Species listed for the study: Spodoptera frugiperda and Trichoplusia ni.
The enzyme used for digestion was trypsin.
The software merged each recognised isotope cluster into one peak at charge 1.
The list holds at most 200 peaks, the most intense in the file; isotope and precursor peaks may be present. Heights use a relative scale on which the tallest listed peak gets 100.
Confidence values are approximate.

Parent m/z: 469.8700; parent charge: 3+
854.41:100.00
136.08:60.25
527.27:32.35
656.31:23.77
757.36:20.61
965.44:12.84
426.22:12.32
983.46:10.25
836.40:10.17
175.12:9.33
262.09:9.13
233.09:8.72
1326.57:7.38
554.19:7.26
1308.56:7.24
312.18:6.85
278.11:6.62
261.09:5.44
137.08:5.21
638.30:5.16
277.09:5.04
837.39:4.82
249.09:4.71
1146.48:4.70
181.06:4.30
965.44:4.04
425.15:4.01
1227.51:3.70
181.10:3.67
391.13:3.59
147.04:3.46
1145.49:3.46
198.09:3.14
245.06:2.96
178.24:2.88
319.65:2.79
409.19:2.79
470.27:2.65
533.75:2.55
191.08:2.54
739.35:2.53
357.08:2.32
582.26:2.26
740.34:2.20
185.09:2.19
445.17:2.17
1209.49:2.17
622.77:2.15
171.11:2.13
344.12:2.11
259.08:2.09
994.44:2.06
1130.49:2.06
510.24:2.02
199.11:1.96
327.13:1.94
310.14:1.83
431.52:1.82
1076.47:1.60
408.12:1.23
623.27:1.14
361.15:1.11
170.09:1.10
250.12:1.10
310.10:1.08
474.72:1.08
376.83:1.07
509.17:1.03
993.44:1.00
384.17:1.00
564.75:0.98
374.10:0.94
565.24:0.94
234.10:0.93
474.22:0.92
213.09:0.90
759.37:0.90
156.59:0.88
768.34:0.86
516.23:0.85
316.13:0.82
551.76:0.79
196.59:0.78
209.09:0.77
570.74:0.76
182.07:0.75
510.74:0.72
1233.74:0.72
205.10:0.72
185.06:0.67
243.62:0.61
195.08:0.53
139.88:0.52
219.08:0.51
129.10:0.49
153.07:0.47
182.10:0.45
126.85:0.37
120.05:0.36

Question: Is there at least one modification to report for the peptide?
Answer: Yes, it bears oxidation on M3.

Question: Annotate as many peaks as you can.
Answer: 175.12 [y1 +R], 312.18 [y2 +H], 156.59 [y2^2], 426.22 [y3 +N], 527.27 [y4 +T], 656.31 [y5 +E], 757.36 [y6 +T], 854.41 [y7 +P], 983.46 [y8 +E], 1130.49 [y9 +M[+15.9949]], 622.77 [y10^2 +N], 278.11 [b2 +YN], 425.15 [b3 +M[+15.9949]], 554.19 [b4 +E], 409.19 [y3-NH3], 205.10 [y3-NH3^2], 510.24 [y4-NH3], 638.30 [y5-H2O], 319.65 [y5-H2O^2], 739.35 [y6-H2O], 836.40 [y7-H2O], 837.39 [y7-NH3], 965.44 [y8-H2O], 1227.51 [y10-NH3], 261.09 [b2-NH3], 361.15 [b3-CH4SO], 408.12 [b3-NH3], 250.12 [a2], 171.11 [int. PT-CO], 181.10 [int. PT-H2O], 199.11 [int. PT], 249.09 [int. M[+15.9949]E-CO], 259.08 [int. M[+15.9949]E-H2O], 262.09 [int. NM[+15.9949]], 277.09 [int. M[+15.9949]E], 391.13 [int. NM[+15.9949]E], 136.08 [Y immonium], 137.08 [Y immonium 13C], 182.10 [int. PT-H2O 13C]

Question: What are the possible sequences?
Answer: YNM[+15.9949]EPTETNHR
Reliability: firm, 99%
Close rivals: nothing close